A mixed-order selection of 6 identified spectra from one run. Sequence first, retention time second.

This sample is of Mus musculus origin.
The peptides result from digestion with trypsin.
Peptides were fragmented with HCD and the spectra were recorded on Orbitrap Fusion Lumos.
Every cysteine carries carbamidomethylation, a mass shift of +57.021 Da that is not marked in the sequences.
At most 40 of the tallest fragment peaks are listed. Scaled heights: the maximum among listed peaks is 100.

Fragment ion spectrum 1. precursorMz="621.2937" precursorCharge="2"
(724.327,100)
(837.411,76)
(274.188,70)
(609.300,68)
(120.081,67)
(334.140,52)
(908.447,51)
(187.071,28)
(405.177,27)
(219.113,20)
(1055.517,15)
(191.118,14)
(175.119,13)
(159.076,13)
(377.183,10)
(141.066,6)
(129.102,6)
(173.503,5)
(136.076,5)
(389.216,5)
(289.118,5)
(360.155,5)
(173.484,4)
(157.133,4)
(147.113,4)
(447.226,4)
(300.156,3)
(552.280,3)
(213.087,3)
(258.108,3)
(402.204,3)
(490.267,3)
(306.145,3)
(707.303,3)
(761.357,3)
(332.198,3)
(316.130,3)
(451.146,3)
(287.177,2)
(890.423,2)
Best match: GEFAIDGYDVR (confident)
Ion assignments:
  120.08 Imm-F
  136.08 Imm-Y
  159.08 a2
  175.12 y1
  187.07 b2
  191.12 internal FA-CO
  219.11 internal FA
  274.19 y2
  300.16 internal AID
  306.15 a3
  316.13 b3-H2O
  332.20 internal FAI
  334.14 b3
  377.18 a4
  389.22 y3
  405.18 b4
  447.23 internal FAID
  451.15 internal DGYD
  552.28 y4
  609.30 y5
  707.30 y6-NH3
  724.33 y6
  837.41 y7
  908.45 y8
  1055.52 y9
Elution time: 102.1 minutes

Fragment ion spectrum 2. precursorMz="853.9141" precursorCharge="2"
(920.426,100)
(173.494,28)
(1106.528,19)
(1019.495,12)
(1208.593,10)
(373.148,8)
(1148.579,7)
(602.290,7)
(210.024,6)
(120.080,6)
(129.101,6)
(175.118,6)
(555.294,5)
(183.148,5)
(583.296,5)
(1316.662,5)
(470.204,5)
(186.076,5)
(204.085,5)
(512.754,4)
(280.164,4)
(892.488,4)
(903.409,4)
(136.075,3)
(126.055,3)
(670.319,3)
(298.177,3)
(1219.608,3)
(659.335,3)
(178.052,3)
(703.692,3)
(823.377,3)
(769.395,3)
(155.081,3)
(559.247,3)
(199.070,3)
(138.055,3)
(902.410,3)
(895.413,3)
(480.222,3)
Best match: EGFGPLSVPSQQSSMR (confident)
Ion assignments:
  120.08 Imm-F
  155.08 internal GP
  175.12 y1
  280.16 internal PLS-H2O
  298.18 internal PLS
  373.15 b4-H2O
  470.20 b5-H2O
  480.22 y4
  670.32 b7-H2O
  769.40 b8-H2O
  823.38 y7
  902.41 y8-H2O
  903.41 y8-NH3
  920.43 y8
  1019.50 y9
  1106.53 y10
  1219.61 y11
  1316.66 y12
Elution time: 110.7 minutes

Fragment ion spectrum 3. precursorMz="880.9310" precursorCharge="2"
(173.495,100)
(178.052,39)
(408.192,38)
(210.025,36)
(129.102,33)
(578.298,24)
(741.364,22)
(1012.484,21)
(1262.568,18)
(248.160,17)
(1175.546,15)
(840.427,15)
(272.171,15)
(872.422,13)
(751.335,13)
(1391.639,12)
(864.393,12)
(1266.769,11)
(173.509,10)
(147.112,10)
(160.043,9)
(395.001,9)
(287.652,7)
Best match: KIQESYGDVYGICTK (confident)
Ion assignments:
  129.10 y1-H2O
  147.11 y1
  248.16 y2
  408.19 y3
  578.30 y5
  741.36 y6
  751.34 y13-H2O 2+
  840.43 y7
  872.42 prec-NH3 2+
  1012.48 y9
  1175.55 y10
  1262.57 y11
  1391.64 y12
Elution time: 74.9 minutes

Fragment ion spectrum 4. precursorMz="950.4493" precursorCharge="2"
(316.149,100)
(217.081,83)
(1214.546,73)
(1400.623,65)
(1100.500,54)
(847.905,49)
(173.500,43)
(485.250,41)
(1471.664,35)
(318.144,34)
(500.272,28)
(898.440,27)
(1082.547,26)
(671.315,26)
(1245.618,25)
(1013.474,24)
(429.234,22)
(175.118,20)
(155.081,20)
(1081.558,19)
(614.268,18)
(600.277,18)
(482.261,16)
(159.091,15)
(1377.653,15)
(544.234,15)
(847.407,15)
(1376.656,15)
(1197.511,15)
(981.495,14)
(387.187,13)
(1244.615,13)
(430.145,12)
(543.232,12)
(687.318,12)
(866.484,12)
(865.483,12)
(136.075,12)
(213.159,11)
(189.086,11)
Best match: SEVLAWNSDNLADYFR (confident)
Ion assignments:
  136.08 Imm-Y
  159.09 Imm-W
  175.12 y1
  189.09 a2
  213.16 internal VL
  217.08 b2
  316.15 b3
  429.23 b4
  482.26 b5-H2O
  485.25 y3
  500.27 b5
  600.28 y4
  671.32 y5
  898.44 y7
  1013.47 y8
  1100.50 y9
  1197.51 y10-NH3
  1214.55 y10
  1400.62 y11
  1471.66 y12
Elution time: 161.3 minutes

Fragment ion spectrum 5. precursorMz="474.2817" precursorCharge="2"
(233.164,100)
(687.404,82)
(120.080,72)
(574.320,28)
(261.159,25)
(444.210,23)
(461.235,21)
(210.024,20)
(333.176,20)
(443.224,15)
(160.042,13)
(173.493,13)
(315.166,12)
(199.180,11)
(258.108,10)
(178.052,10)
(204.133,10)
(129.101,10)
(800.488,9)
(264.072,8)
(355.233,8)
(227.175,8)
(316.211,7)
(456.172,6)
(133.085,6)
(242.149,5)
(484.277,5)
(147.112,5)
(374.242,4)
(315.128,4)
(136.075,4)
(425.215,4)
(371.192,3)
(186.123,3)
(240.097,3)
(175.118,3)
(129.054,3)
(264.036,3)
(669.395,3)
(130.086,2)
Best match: FILIQEGK (confident)
Ion assignments:
  120.08 Imm-F
  129.10 y1-H2O
  130.09 y1-NH3
  147.11 y1
  186.12 y2-H2O
  199.18 internal IL-CO
  204.13 y2
  227.18 internal IL
  233.16 a2
  240.10 internal QE-H2O
  242.15 internal IQ
  258.11 internal QE
  261.16 b2
  315.13 internal QEG
  315.17 y3-H2O
  333.18 y3
  355.23 internal LIQ
  371.19 internal IQE
  374.24 b3
  443.22 y4-H2O
  444.21 y4-NH3
  461.24 y4
  484.28 internal LIQE
  574.32 y5
  669.40 y6-H2O
  687.40 y6
  800.49 y7
Elution time: 94.0 minutes

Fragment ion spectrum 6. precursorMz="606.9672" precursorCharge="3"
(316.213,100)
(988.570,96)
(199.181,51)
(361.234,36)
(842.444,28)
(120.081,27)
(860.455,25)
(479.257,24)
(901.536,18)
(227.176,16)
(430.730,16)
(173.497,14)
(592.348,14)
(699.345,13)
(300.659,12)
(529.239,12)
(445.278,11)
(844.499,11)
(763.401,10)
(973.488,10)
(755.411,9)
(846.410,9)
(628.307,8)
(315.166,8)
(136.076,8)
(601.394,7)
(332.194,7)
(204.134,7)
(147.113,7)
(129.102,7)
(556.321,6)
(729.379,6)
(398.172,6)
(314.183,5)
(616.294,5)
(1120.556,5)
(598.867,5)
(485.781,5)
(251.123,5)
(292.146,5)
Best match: DGKNNVAFMSYFLQGK (confident)
Ion assignments:
  120.08 Imm-F
  129.10 y1-H2O
  136.08 Imm-Y
  147.11 y1
  204.13 y2
  314.18 y3-H2O
  315.17 y3-NH3
  332.19 y3
  398.17 b4-NH3
  445.28 y4
  529.24 b5
  592.35 y5
  628.31 b6
  699.35 b7
  755.41 y6
  842.44 y7
  846.41 b8
  973.49 y8
  1120.56 y9
Elution time: 145.9 minutes